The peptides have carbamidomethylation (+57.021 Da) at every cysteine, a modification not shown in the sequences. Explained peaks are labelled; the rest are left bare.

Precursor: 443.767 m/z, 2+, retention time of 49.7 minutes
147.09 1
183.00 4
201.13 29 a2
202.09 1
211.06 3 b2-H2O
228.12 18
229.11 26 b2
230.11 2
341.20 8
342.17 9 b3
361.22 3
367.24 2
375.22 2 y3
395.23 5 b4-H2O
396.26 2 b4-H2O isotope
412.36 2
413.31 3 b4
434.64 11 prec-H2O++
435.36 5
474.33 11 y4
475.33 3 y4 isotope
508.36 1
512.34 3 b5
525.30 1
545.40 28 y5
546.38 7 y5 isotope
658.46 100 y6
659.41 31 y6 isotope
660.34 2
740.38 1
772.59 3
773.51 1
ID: DILAVVEK - confident
PTMs: none
Molecular formula: C40H71N9O13
Calculated monoisotopic mass: 885.5171 Da
Backbone bonds with an ion: 4 of 7
From protein: Co-chaperonin GroES (groES, U1GDL8)
Location: 91-98
Species: Cutibacterium granulosum

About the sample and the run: The sample analysed here came from Cutibacterium granulosum DSM 20700. The protease used was trypsin. Mass spectrometer Orbitrap Fusion Lumos, fragmentation CID. Fragment m/z values are accurate only to about 0.5.